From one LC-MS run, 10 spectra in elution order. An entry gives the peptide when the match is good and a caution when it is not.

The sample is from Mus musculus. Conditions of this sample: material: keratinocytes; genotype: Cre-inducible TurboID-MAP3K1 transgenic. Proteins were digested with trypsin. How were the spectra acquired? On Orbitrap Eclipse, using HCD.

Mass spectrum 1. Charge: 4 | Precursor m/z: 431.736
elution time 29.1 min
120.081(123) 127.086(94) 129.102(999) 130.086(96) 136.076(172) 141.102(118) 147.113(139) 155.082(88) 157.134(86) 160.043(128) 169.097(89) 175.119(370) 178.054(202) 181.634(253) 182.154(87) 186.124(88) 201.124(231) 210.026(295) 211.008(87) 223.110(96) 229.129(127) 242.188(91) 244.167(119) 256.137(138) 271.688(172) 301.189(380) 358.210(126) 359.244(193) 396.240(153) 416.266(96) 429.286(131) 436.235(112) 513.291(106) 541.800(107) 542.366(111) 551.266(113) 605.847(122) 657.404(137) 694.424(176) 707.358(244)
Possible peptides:
1) VEGDLKGPD[+57.0215]VDIKGPK: possible, 60%
2) VEGDLKGPDVD[+57.0215]IKGPK: unlikely, 5%
3) anything else: unlikely, 35%
Localization is not certain.
Explained peaks under the best match:
120.081(123) [unassigned] 127.086(94) [unassigned] 129.102(999) [y1-18] 130.086(96) [y1-17] 136.076(172) [unassigned] 141.102(118) [unassigned] 147.113(139) [y1] 155.082(88) [unassigned] 157.134(86) [unassigned] 160.043(128) [unassigned] 169.097(89) [unassigned] 175.119(370) [unassigned] 178.054(202) [unassigned] 181.634(253) [unassigned] 182.154(87) [unassigned] 186.124(88) [unassigned] 201.124(231) [a2] 210.026(295) [unassigned] 211.008(87) [unassigned] 223.110(96) [unassigned] 229.129(127) [unassigned] 242.188(91) [unassigned] 244.167(119) [y2] 256.137(138) [unassigned] 271.688(172) [y5(2+)] 301.189(380) [y3] 358.210(126) [unassigned] 359.244(193) [unassigned] 396.240(153) [unassigned] 416.266(96) [unassigned] 429.286(131) [y4] 436.235(112) [unassigned] 513.291(106) [y9(2+)] 541.800(107) [y10(2+)] 542.366(111) [y5] 551.266(113) [unassigned] 605.847(122) [y11(2+)] 657.404(137) [y6] 694.424(176) [unassigned] 707.358(244) [unassigned]

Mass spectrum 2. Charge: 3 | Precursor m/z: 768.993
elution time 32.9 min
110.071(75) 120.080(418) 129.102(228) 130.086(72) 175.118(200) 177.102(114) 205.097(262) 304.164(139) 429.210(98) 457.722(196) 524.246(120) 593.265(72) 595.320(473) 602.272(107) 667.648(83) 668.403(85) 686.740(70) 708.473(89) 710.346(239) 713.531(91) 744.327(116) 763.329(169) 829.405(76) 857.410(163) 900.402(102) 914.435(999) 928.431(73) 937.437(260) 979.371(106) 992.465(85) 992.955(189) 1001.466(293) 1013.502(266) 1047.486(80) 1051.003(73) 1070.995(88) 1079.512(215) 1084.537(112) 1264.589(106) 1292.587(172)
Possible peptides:
1) EC[+57.0215]C[+57.0215]H[+57.0215]GDLLEC[+57.0215]ADDRADLAK: unlikely, 10%
2) EC[+57.0215]C[+57.0215]HGDLLEC[+57.0215]AD[+57.0215]DRADLAK: unlikely, 5%
3) EC[+57.0215]C[+57.0215]HGDLLEC[+57.0215]ADD[+57.0215]RADLAK: unlikely, 5%
4) EC[+57.0215]C[+57.0215]HGDLLEC[+57.0215]ADDRAD[+57.0215]LAK: unlikely, 5%
5) anything else: likely, 75%
Localization is not certain.
Explained peaks under the best match:
110.071(75) [imm H] 120.080(418) [unassigned] 129.102(228) [y1-18] 130.086(72) [y1-17] 175.118(200) [unassigned] 177.102(114) [unassigned] 205.097(262) [unassigned] 304.164(139) [unassigned] 429.210(98) [unassigned] 457.722(196) [unassigned] 524.246(120) [unassigned] 593.265(72) [unassigned] 595.320(473) [unassigned] 602.272(107) [unassigned] 667.648(83) [unassigned] 668.403(85) [unassigned] 686.740(70) [unassigned] 708.473(89) [unassigned] 710.346(239) [unassigned] 713.531(91) [unassigned] 744.327(116) [unassigned] 763.329(169) [parent-17(3+)] 829.405(76) [unassigned] 857.410(163) [unassigned] 900.402(102) [unassigned] 914.435(999) [unassigned] 928.431(73) [y16(2+)] 937.437(260) [unassigned] 979.371(106) [b16-17(2+)] 992.465(85) [unassigned] 992.955(189) [unassigned] 1001.466(293) [unassigned] 1013.502(266) [unassigned] 1047.486(80) [unassigned] 1051.003(73) [unassigned] 1070.995(88) [unassigned] 1079.512(215) [unassigned] 1084.537(112) [unassigned] 1264.589(106) [unassigned] 1292.587(172) [unassigned]

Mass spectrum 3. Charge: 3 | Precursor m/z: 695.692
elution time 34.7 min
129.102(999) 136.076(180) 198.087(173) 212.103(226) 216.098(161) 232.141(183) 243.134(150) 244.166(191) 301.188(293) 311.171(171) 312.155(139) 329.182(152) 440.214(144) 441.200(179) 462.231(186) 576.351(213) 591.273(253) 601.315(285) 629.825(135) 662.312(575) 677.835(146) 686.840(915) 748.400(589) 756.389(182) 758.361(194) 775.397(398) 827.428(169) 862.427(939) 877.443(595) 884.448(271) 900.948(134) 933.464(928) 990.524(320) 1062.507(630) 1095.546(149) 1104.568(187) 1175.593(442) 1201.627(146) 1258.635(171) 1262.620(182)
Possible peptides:
1) [+57.0215]-VKGDLDAAGPNLEGDFKGPK: possible, 40%
2) VK[+57.0215]GDLDAAGPNLEGDFKGPK: unlikely, 15%
3) VKGD[+57.0215]LDAAGPNLEGDFKGPK: unlikely, 10%
4) anything else: unlikely, 35%
Localization is not certain.
Explained peaks under the best match:
129.102(999) [a1] 136.076(180) [unassigned] 198.087(173) [unassigned] 212.103(226) [PN internal] 216.098(161) [unassigned] 232.141(183) [unassigned] 243.134(150) [LE internal] 244.166(191) [y2] 301.188(293) [y3] 311.171(171) [unassigned] 312.155(139) [unassigned] 329.182(152) [unassigned] 440.214(144) [b4-17] 441.200(179) [unassigned] 462.231(186) [unassigned] 576.351(213) [y5] 591.273(253) [unassigned] 601.315(285) [y11(2+)] 629.825(135) [y12(2+)] 662.312(575) [unassigned] 677.835(146) [unassigned] 686.840(915) [unassigned] 748.400(589) [y7] 756.389(182) [b7] 758.361(194) [unassigned] 775.397(398) [unassigned] 827.428(169) [b8] 862.427(939) [unassigned] 877.443(595) [y8] 884.448(271) [b9] 900.948(134) [y18(2+)] 933.464(928) [unassigned] 990.524(320) [y9] 1062.507(630) [unassigned] 1095.546(149) [b11] 1104.568(187) [y10] 1175.593(442) [unassigned] 1201.627(146) [y11] 1258.635(171) [y12] 1262.620(182) [unassigned]

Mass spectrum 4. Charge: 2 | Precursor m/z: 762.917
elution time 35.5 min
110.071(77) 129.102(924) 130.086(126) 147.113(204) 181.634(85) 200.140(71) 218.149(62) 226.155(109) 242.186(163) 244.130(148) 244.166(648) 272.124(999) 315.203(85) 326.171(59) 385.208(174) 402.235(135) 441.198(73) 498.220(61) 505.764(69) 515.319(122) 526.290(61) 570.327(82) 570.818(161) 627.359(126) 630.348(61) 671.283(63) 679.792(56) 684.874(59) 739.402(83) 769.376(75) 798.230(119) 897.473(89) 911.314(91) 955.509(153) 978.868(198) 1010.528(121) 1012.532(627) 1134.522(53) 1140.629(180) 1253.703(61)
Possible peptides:
1) [+57.0215]-VDLKGPEVDISAPK: probable, 85%
2) anything else: unlikely, 15%
Elemental formula: C67H113N17O23
Explained peaks:
110.071(77) [unassigned] 129.102(924) [a1] 130.086(126) [y1-17] 147.113(204) [y1] 181.634(85) [unassigned] 200.140(71) [unassigned] 218.149(62) [unassigned] 226.155(109) [y2-18] 242.186(163) [LK internal] 244.130(148) [a2] 244.166(648) [y2] 272.124(999) [b2] 315.203(85) [y3] 326.171(59) [PEV internal] 385.208(174) [b3] 402.235(135) [y4] 441.198(73) [PEVD internal] 498.220(61) [unassigned] 505.764(69) [b9(2+)] 515.319(122) [y5] 526.290(61) [unassigned] 570.327(82) [b5] 570.818(161) [y11(2+)] 627.359(126) [y12(2+)] 630.348(61) [y6] 671.283(63) [unassigned] 679.792(56) [unassigned] 684.874(59) [y13(2+)] 739.402(83) [unassigned] 769.376(75) [unassigned] 798.230(119) [unassigned] 897.473(89) [unassigned] 911.314(91) [unassigned] 955.509(153) [y9] 978.868(198) [unassigned] 1010.528(121) [unassigned] 1012.532(627) [y10] 1134.522(53) [unassigned] 1140.629(180) [y11] 1253.703(61) [y12]

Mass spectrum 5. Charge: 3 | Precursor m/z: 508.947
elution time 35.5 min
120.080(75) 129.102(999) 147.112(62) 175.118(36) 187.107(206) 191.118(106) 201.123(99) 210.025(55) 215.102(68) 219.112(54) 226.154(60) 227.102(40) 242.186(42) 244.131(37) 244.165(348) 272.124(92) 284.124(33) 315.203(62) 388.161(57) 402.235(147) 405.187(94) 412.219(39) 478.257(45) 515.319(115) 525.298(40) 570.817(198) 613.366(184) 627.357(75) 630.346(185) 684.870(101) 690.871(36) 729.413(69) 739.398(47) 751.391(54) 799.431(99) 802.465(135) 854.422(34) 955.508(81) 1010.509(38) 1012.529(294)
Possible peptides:
1) [+57.0215]-VDLKGPEVDISAPK: probable, 85%
2) anything else: unlikely, 15%
Elemental formula: C67H113N17O23
Explained peaks:
120.080(75) [unassigned] 129.102(999) [a1] 147.112(62) [y1] 175.118(36) [unassigned] 187.107(206) [VD-28 internal] 191.118(106) [unassigned] 201.123(99) [IS internal] 210.025(55) [unassigned] 215.102(68) [VD internal] 219.112(54) [unassigned] 226.154(60) [y2-18] 227.102(40) [PE internal] 242.186(42) [LK internal] 244.131(37) [a2] 244.165(348) [y2] 272.124(92) [b2] 284.124(33) [GPE internal] 315.203(62) [y3] 388.161(57) [unassigned] 402.235(147) [y4] 405.187(94) [unassigned] 412.219(39) [KGPE internal] 478.257(45) [y9(2+)] 515.319(115) [y5] 525.298(40) [unassigned] 570.817(198) [y11(2+)] 613.366(184) [unassigned] 627.357(75) [y12(2+)] 630.346(185) [y6] 684.870(101) [y13(2+)] 690.871(36) [unassigned] 729.413(69) [y7] 739.398(47) [unassigned] 751.391(54) [unassigned] 799.431(99) [unassigned] 802.465(135) [unassigned] 854.422(34) [unassigned] 955.508(81) [y9] 1010.509(38) [b9] 1012.529(294) [y10]

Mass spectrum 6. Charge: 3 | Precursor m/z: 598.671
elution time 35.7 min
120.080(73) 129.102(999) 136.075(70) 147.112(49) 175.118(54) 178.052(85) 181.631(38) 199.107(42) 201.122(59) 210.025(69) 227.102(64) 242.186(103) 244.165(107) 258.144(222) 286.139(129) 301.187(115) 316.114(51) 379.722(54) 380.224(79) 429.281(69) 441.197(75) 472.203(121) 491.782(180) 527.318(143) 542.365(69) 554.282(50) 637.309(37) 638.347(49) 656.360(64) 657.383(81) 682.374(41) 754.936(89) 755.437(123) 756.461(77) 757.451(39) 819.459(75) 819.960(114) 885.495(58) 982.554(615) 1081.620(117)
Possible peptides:
1) [+57.0215]-VEGEIKVPEVDIKGPK: probable, 85%
2) anything else: unlikely, 15%
Elemental formula: C80H136N20O26
Explained peaks:
120.080(73) [unassigned] 129.102(999) [a1] 136.075(70) [unassigned] 147.112(49) [y1] 175.118(54) [unassigned] 178.052(85) [unassigned] 181.631(38) [unassigned] 199.107(42) [PE-28 internal] 201.122(59) [unassigned] 210.025(69) [unassigned] 227.102(64) [PE internal] 242.186(103) [IK internal] 244.165(107) [y2] 258.144(222) [a2] 286.139(129) [b2] 301.187(115) [y3] 316.114(51) [EGE internal] 379.722(54) [unassigned] 380.224(79) [unassigned] 429.281(69) [y4] 441.197(75) [PEVD internal] 472.203(121) [b4] 491.782(180) [y9(2+)] 527.318(143) [unassigned] 542.365(69) [y5] 554.282(50) [PEVDI internal] 637.309(37) [unassigned] 638.347(49) [unassigned] 656.360(64) [unassigned] 657.383(81) [unassigned] 682.374(41) [PEVDIK internal] 754.936(89) [y14(2+)] 755.437(123) [y14(2+)+i] 756.461(77) [y7] 757.451(39) [unassigned] 819.459(75) [y15(2+)] 819.960(114) [y15(2+)+i] 885.495(58) [y8] 982.554(615) [y9] 1081.620(117) [y10]

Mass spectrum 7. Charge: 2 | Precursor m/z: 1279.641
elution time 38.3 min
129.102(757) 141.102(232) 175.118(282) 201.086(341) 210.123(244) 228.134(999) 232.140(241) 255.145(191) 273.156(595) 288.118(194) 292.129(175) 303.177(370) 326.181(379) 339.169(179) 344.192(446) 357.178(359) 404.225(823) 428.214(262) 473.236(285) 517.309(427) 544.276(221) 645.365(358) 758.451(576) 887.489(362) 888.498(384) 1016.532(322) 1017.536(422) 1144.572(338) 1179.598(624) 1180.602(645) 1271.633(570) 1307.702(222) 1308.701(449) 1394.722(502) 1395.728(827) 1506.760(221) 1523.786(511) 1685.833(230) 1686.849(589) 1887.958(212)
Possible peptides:
1) [+57.0215]-SKAEAESLYQSKYEELQITAGR: possible, 50%
2) SK[+57.0215]AEAESLYQSKYEELQITAGR: unlikely, 20%
3) anything else: unlikely, 30%
Localization is not certain.
Explained peaks under the best match:
129.102(757) [unassigned] 141.102(232) [unassigned] 175.118(282) [y1] 201.086(341) [AE internal] 210.123(244) [unassigned] 228.134(999) [unassigned] 232.140(241) [y2] 255.145(191) [b2-18] 273.156(595) [b2] 288.118(194) [AES internal] 292.129(175) [YQ internal] 303.177(370) [y3] 326.181(379) [b3-18] 339.169(179) [unassigned] 344.192(446) [b3] 357.178(359) [unassigned] 404.225(823) [y4] 428.214(262) [unassigned] 473.236(285) [b4] 517.309(427) [y5] 544.276(221) [b5] 645.365(358) [y6] 758.451(576) [y7] 887.489(362) [y8] 888.498(384) [y8+i] 1016.532(322) [y9] 1017.536(422) [unassigned] 1144.572(338) [unassigned] 1179.598(624) [y10] 1180.602(645) [y10+i] 1271.633(570) [unassigned] 1307.702(222) [y11] 1308.701(449) [unassigned] 1394.722(502) [y12] 1395.728(827) [y12+i] 1506.760(221) [unassigned] 1523.786(511) [unassigned] 1685.833(230) [y14] 1686.849(589) [unassigned] 1887.958(212) [unassigned]

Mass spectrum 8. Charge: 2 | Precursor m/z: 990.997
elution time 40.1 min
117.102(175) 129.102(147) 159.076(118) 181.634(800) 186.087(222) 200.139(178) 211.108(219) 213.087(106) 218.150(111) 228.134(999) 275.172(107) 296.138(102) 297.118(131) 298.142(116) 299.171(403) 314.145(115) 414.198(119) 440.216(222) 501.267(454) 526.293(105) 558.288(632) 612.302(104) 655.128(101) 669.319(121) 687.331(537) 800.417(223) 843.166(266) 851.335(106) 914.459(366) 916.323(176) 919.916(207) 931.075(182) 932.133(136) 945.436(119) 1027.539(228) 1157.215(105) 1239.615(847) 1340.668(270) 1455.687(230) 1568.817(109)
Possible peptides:
1) VQANLDTPDINIEGPE[+57.0215]AK: likely, 70%
2) anything else: unlikely, 30%
Explained peaks:
117.102(175) [unassigned] 129.102(147) [y1-18] 159.076(118) [unassigned] 181.634(800) [unassigned] 186.087(222) [AN internal] 200.139(178) [a2] 211.108(219) [b2-17] 213.087(106) [PD internal] 218.150(111) [y2] 228.134(999) [b2] 275.172(107) [unassigned] 296.138(102) [unassigned] 297.118(131) [unassigned] 298.142(116) [unassigned] 299.171(403) [b3] 314.145(115) [QAN internal] 414.198(119) [ANLD internal] 440.216(222) [PDIN internal] 501.267(454) [y4] 526.293(105) [b5] 558.288(632) [y5] 612.302(104) [unassigned] 655.128(101) [unassigned] 669.319(121) [y6-18] 687.331(537) [y6] 800.417(223) [y7] 843.166(266) [unassigned] 851.335(106) [unassigned] 914.459(366) [y8] 916.323(176) [unassigned] 919.916(207) [unassigned] 931.075(182) [unassigned] 932.133(136) [unassigned] 945.436(119) [unassigned] 1027.539(228) [y9] 1157.215(105) [unassigned] 1239.615(847) [y11] 1340.668(270) [y12] 1455.687(230) [y13] 1568.817(109) [unassigned]

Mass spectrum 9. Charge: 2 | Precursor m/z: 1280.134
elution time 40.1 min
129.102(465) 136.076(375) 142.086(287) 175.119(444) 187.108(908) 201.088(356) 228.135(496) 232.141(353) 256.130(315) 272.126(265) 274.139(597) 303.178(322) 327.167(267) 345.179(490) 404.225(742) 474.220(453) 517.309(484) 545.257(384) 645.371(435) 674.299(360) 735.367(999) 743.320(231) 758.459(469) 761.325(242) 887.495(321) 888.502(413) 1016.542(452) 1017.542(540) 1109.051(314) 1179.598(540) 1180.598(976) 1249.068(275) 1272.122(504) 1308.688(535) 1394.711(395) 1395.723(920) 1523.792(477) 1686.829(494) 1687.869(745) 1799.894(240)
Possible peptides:
1) SK[+58.0055]AEAESLYQSKYEELQITAGR: likely, 70%
2) [+58.0055]-SKAEAESLYQSKYEELQITAGR: unlikely, 5%
3) anything else: unlikely, 25%
Localization is not certain.
Explained peaks under the best match:
129.102(465) [unassigned] 136.076(375) [imm Y] 142.086(287) [unassigned] 175.119(444) [y1] 187.108(908) [unassigned] 201.088(356) [AE internal] 228.135(496) [unassigned] 232.141(353) [y2] 256.130(315) [b2-18] 272.126(265) [AEA internal] 274.139(597) [b2] 303.178(322) [y3] 327.167(267) [b3-18] 345.179(490) [b3] 404.225(742) [y4] 474.220(453) [b4] 517.309(484) [y5] 545.257(384) [b5] 645.371(435) [y6] 674.299(360) [b6] 735.367(999) [unassigned] 743.320(231) [b7-18] 758.459(469) [y7] 761.325(242) [b7] 887.495(321) [y8] 888.502(413) [unassigned] 1016.542(452) [y9] 1017.542(540) [y9+i] 1109.051(314) [unassigned] 1179.598(540) [y10] 1180.598(976) [unassigned] 1249.068(275) [unassigned] 1272.122(504) [unassigned] 1308.688(535) [unassigned] 1394.711(395) [y12] 1395.723(920) [unassigned] 1523.792(477) [unassigned] 1686.829(494) [unassigned] 1687.869(745) [unassigned] 1799.894(240) [unassigned]

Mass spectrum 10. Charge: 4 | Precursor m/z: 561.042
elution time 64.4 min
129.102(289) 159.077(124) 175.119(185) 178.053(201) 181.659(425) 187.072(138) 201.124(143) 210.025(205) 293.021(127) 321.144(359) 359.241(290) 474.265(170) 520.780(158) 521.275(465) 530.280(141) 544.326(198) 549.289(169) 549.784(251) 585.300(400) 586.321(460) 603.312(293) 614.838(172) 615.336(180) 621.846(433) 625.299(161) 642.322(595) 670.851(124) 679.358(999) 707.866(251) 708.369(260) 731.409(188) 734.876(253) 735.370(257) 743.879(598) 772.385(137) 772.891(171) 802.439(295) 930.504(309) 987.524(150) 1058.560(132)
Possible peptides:
1) [+57.0215]-NKLNDLEDALQQAKEDLAR: possible, 40%
2) NKLND[+57.0215]LEDALQQAKEDLAR: unlikely, 20%
3) NK[+57.0215]LNDLEDALQQAKEDLAR: unlikely, 10%
4) anything else: unlikely, 30%
Localization is not certain.
Explained peaks under the best match:
129.102(289) [unassigned] 159.077(124) [DA-28 internal] 175.119(185) [y1] 178.053(201) [unassigned] 181.659(425) [unassigned] 187.072(138) [DA internal] 201.124(143) [unassigned] 210.025(205) [unassigned] 293.021(127) [unassigned] 321.144(359) [unassigned] 359.241(290) [y3] 474.265(170) [y4] 520.780(158) [y9-18(2+)] 521.275(465) [y9-17(2+)] 530.280(141) [unassigned] 544.326(198) [unassigned] 549.289(169) [unassigned] 549.784(251) [unassigned] 585.300(400) [y5-18] 586.321(460) [y10(2+)] 603.312(293) [y5] 614.838(172) [unassigned] 615.336(180) [unassigned] 621.846(433) [y11(2+)] 625.299(161) [b5-17] 642.322(595) [b5] 670.851(124) [y12-17(2+)] 679.358(999) [y12(2+)] 707.866(251) [unassigned] 708.369(260) [unassigned] 731.409(188) [y6] 734.876(253) [y13-18(2+)] 735.370(257) [y13-17(2+)] 743.879(598) [y13(2+)] 772.385(137) [unassigned] 772.891(171) [unassigned] 802.439(295) [y7] 930.504(309) [y8] 987.524(150) [unassigned] 1058.560(132) [y9]